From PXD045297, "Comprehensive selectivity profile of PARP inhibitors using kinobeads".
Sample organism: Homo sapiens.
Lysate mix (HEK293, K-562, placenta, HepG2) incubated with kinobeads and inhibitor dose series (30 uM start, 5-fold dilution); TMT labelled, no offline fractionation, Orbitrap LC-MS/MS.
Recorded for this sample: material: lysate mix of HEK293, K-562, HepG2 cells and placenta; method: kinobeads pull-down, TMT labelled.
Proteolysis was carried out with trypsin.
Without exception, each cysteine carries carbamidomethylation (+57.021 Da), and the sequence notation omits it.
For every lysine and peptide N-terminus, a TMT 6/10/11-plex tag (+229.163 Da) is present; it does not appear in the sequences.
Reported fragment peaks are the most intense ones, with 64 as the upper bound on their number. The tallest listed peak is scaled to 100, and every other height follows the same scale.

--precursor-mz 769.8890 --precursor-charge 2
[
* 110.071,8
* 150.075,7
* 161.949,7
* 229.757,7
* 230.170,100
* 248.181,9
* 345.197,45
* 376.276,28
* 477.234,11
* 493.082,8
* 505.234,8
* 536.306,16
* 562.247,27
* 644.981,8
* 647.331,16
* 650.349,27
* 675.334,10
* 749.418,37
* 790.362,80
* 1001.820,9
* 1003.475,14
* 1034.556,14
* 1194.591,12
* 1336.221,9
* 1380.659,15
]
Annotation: 650.349 [y5]; 749.418 [y6]; 1034.556 [y9]; 1194.591 [y10]; 345.197 [b1]; 505.234 [b2]; 562.247 [b3]; 675.334 [b4]; 790.362 [b5]; 477.234 [a2]
Leading candidate: DCGLDVM[Oxidation]TARR, low; else DCGDLVM[Oxidation]TARR, very low